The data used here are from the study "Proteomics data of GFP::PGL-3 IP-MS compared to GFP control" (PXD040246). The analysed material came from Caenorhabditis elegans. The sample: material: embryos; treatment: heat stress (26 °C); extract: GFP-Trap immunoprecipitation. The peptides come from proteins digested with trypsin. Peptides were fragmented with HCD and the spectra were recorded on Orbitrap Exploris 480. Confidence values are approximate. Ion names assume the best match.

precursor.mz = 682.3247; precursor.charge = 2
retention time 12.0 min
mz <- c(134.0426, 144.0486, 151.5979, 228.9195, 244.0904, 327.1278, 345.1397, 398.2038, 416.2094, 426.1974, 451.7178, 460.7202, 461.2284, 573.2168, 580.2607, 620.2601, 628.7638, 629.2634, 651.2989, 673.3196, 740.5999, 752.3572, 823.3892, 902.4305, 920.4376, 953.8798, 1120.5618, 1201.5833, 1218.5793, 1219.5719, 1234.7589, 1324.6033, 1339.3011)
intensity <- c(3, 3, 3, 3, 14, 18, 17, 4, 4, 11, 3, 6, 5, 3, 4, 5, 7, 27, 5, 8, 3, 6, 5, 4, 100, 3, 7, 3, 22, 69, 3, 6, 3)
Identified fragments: 244.0904 (b2), 327.1278 (b3-H2O), 345.1397 (b3), 426.1974 (b4-H2O), 451.7178 (y10-H2O++), 460.7202 (y10++), 580.2607 (y6), 651.2989 (y7), 673.3196 (precursor-H2O++), 752.3572 (y8), 823.3892 (y9), 902.4305 (y10-H2O), 920.4376 (y10), 1120.5618 (y12), 1218.5793 (y13-NH3)
Assignment: QDTVPATASSSGSR
Certainty: 99%
PTMs: none
Elemental formula: C53H90N18O24
Monoisotopic mass: 1362.6375 Da
Precursor error: -2.0 ppm
Backbone bonds with an ion: 7 of 13
Source protein: Stomatin-1 (sto-1, Q19200)
Residues: 316-329
Measured neutral mass: 1362.635 Da
Order not fixed by the main ion series: Q1-D2, S9-R14